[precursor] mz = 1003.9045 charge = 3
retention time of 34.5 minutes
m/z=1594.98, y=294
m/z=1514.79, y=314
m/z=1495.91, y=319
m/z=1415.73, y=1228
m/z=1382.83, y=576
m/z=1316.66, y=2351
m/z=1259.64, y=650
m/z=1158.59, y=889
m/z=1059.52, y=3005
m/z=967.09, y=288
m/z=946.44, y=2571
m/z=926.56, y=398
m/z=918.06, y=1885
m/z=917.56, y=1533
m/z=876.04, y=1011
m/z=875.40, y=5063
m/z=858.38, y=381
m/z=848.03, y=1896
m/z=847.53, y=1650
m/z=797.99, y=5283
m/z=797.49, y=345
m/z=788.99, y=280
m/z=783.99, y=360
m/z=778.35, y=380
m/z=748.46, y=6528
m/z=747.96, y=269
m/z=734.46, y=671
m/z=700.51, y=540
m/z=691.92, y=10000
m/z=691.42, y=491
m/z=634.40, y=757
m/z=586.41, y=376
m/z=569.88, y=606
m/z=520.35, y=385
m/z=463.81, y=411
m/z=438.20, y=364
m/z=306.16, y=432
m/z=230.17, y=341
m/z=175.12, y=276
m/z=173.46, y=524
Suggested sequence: (tmt)-IK(tmt)PELVEDIVVGTVLAPGGGATEMR (99%)
Formula: C128[13C]8H231N31[15N]2O40S; Calculated monoisotopic mass: 3008.6986 Da; Error: -2.3 ppm; Matched intensity: 95%; Bonds covered: 17 of 24; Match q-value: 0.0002; Source protein: acetyl-CoA C-acyltransferase (CTHT_0042470, G0SAJ1); Position in protein: 74-98; Measured neutral mass: 3008.692 Da; Order taken from the database: I1-K2, P3-E4, G18-E23
Identified fragments: 175.12 is y1, 230.17 is whole tag, 306.16 is y2, 438.20 is y9++, 463.81 is b4++, 520.35 is b5++, 569.88 is b6++, 634.40 is b7++, 691.92 is b8++, 700.51 is b2, 748.46 is b9++, 778.35 is y8, 788.99 is b10-H2O++, 797.99 is b10++, 847.53 is b11++, 848.03 is b11++ isotope, 858.38 is y9-NH3, 875.40 is y9, 876.04 is b12++, 917.56 is b13-H2O++, 918.06 is b13-H2O++ isotope, 926.56 is b13++, 946.44 is y10, 967.09 is b14-H2O++, 1059.52 is y11, 1158.59 is y12, 1259.64 is y13, 1316.66 is y14, 1382.83 is b8, 1415.73 is y15, 1495.91 is b9, 1514.79 is y16, 1594.98 is b10

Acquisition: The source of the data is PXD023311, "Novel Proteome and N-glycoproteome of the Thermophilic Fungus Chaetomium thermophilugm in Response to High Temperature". Taxonomy: Thermochaetoides thermophila. Recorded for this sample: strain: CGMCC 3.17990; material: mycelium; medium: CCM medium; time: 3 days growth; temperature: 30, 50 and 55 °C mixed in one TMT set; fraction: 10. The protein sample was treated with trypsin for digestion. The fragmentation method was HCD, and the measurements were made on Q Exactive Plus.